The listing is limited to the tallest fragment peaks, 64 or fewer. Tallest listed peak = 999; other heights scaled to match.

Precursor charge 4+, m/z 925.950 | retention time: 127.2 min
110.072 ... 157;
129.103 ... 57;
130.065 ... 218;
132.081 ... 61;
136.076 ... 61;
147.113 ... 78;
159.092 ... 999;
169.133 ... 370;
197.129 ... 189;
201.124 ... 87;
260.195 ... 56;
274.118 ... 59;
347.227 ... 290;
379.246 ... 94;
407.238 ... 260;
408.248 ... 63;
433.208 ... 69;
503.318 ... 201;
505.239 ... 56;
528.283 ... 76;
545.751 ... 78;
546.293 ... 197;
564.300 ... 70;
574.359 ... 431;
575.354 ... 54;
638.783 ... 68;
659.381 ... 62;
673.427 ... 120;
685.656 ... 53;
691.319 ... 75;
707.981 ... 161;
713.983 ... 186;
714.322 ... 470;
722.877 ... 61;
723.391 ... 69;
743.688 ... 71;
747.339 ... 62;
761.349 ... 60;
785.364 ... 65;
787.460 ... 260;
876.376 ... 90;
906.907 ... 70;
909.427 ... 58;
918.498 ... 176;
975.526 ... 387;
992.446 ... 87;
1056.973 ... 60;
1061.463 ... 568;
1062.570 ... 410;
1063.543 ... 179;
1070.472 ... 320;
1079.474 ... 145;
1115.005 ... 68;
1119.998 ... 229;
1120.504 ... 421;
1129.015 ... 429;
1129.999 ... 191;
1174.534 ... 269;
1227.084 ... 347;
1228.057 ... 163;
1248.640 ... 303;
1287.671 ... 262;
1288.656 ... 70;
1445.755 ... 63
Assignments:
- imm. H, 110.072
- y1-H2O, 129.103
- y1, 147.113
- imm. W, 159.092
- internal VP-CO, 169.133
- internal VP, 197.129
- internal LS, 201.124
- y2, 260.195
- internal WS, 274.118
- y3, 347.227
- a4, 379.246
- b4, 407.238
- y5, 503.318
- y6, 574.359
- y7, 673.427
- y14++, 722.877
- b22+++, 785.364
- y8, 787.460
- b25+++, 909.427
- y9, 918.498
- y10, 975.526
- b18++, 992.446
- y11, 1062.570
- b20-H2O++, 1070.472
- b20++, 1079.474
- b21++, 1129.015
- b23++, 1227.084
- y12, 1248.640
Candidate: LGVHPLSC[Carbamidomethyl]HGW[Dioxidation]VLGEHGDSSVPVWSGMNVAGVSLK (unlikely)

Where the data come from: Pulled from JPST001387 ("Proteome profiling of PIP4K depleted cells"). The sample was prepared from Homo sapiens. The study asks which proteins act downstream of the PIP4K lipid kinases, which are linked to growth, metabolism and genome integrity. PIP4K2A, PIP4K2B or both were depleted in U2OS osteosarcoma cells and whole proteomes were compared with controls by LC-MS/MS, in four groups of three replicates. The sample: strain: U2OS; material: cells. Proteins were subjected to digestion with trypsin. Measured on Q Exactive.